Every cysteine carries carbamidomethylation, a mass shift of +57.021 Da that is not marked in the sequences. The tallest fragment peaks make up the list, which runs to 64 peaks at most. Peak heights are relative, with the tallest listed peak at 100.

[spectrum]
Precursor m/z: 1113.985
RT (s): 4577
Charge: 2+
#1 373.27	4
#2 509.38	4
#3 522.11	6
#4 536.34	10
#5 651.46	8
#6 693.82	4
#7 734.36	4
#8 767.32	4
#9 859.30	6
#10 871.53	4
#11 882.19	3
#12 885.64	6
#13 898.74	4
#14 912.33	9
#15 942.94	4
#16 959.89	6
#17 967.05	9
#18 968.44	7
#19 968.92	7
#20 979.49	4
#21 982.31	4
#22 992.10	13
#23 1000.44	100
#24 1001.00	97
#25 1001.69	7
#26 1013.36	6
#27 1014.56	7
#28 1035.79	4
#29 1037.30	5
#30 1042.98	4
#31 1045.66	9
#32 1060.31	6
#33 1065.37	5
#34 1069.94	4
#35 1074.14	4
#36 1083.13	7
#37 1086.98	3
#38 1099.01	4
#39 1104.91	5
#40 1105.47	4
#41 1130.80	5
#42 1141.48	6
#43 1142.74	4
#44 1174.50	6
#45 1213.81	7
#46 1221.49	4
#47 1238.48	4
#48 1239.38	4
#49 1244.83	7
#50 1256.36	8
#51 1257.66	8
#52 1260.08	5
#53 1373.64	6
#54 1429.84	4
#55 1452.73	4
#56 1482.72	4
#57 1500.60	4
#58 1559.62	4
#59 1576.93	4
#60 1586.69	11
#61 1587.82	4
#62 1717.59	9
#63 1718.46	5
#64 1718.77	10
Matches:
- INPGQMSNEDQTNFDTLM[Oxidation]R (0.99)
Calculated mass: 2225.9681 Da
Matched intensity: 36%
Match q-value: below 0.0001
Protein match: DUF6815 domain-containing protein (AB1Y20_023403, A0AB34JDR4)
Protein's organism: Prymnesium parvum
Order not fixed by the main ion series: I1-N2, P3-Q5, S7-E9, N13-F14, T16-R19
Fragment matches: y4 (536.34); y5 (651.46); y14 2+ (859.30); y7 (912.33); y17 2+ (1000.44); y8 (1013.36); parent-H2O 2+ (1104.91); y9 (1141.48); y10-H2O (1238.48); y10 (1256.36); y12-NH3 (1482.72); b14-NH3 (1559.62); y13 (1586.69); y13 iso1 (1587.82); y14 (1717.59); y14 iso1 (1718.46)

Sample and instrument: The sample analysed here came from Prymnesium parvum. The sample: strain: 12B1; material: lyophilized cell pellet; extract: tryptic peptides (urea/SDS lysate). Protease used: trypsin. For these measurements the instrument was Orbitrap Fusion and fragmentation was done by CID. Fragment tolerance: 0.5 m/z.